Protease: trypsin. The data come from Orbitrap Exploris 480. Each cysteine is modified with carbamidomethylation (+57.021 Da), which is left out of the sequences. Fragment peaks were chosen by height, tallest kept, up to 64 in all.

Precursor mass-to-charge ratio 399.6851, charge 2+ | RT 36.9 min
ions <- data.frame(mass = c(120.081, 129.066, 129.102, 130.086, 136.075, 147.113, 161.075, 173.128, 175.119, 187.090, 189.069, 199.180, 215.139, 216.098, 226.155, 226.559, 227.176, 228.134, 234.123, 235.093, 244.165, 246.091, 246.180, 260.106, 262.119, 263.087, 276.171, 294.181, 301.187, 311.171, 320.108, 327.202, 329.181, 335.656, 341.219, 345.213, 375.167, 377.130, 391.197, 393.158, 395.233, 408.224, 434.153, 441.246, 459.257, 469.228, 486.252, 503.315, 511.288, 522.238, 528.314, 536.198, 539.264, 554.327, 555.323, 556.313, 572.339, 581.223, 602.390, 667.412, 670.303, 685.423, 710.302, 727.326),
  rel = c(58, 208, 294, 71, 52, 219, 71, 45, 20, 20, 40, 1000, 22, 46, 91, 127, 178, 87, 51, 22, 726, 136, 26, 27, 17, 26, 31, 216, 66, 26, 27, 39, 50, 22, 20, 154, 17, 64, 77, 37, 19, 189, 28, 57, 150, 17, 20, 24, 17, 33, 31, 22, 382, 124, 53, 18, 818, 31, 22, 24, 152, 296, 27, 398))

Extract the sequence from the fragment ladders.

Precursor: m/z 399.6851; charge: 2+; neutral mass: 797.356 Da.

y series, read from the C-terminus, starting from water plus a proton (19.018):
y1 147.113: +128.095 = K
y2 294.181: +147.068 = F
y3 408.224: +114.043 = N
y4 539.264: +131.040 = M
y5 670.303: +131.039 = M
y6 727.326: +57.023 = G
The gap from the last y ion to the whole peptide (MH+) is 71.04, which corresponds to A

b ladder as read from the N-terminus, with a proton (1.007) as the base:
b? 129.066: +128.059 = a gap, perhaps Q, or A + G
b? 260.106: +131.040 = M

Match: AGMMNFK, calculated mass 797.356 Da.

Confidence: 0.99
Fragment matches: 147.113 y1; 294.181 y2; 408.224 y3; 539.264 y4; 670.303 y5; 335.656 y5²⁺; 727.326 y6; 129.066 b2; 260.106 b3; 129.102 y1-H2O; 130.086 y1-NH3; 276.171 y2-H2O; 391.197 y3-NH3; 522.238 y4-NH3; 710.302 y6-NH3; 320.108 internal GMM; 377.130 internal MMN; 393.158 internal MNF; 434.153 internal GMMN; 120.081 immonium F